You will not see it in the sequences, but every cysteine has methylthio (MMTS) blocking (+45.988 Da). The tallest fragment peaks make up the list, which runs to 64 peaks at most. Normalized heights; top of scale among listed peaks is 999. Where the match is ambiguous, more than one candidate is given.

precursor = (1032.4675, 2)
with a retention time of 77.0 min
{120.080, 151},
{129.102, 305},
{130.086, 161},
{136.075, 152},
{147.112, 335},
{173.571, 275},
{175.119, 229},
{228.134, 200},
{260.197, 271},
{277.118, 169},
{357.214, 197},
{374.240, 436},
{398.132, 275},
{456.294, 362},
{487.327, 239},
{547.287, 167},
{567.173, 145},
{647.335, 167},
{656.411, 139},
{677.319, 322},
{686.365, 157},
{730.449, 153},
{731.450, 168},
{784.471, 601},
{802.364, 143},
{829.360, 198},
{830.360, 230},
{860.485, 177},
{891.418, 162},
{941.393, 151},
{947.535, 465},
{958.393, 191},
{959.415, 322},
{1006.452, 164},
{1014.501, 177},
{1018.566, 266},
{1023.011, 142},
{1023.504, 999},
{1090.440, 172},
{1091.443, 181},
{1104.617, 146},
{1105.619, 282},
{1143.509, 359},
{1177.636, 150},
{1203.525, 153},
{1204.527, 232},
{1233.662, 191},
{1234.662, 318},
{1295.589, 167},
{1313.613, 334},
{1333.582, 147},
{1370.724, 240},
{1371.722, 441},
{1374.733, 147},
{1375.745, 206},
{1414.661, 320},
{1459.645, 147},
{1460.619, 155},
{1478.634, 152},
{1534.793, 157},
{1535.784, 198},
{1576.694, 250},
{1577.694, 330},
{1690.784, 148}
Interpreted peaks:
| m/z | ion |
|---|---|
| 175.12 | y1 +R |
| 677.32 | y5 |
| 891.42 | y7 +VD |
| 1006.45 | y8 +D |
| 1143.51 | y9 +H |
| 1313.61 | y11 +GL |
| 1414.66 | y12 +T |
| 1295.59 | y11-H2O |
| 120.08 | immonium F |
Proposed peptides:
  EMFEITGLHDVDQGWMR	very likely
Modifications: none
Formula: C90H134N24O28S2
Theoretical neutral mass: 2062.9241 Da
Intensity explained: 14%
Backbone bonds with an ion: 7 of 16
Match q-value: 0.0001
Protein match: Chitinase domain-containing protein 1 (Chid1, Q922Q9)
Stretches of unproven order: E1-I5, G7-L8, V11-D12, Q13-M16

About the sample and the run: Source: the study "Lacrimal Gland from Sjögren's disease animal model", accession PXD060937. The sample was obtained from Mus musculus. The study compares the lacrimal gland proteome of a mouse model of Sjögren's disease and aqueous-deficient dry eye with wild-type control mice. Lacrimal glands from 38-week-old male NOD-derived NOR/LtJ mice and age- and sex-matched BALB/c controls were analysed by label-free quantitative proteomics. Experimental condition: material: lacrimal gland; strain: BALB/c; health: healthy control; time: 38 weeks of age; extract: urea lysate, S-Trap tryptic digest. The enzyme used for digestion was trypsin. How were the spectra acquired? On Orbitrap Fusion ETD, using HCD.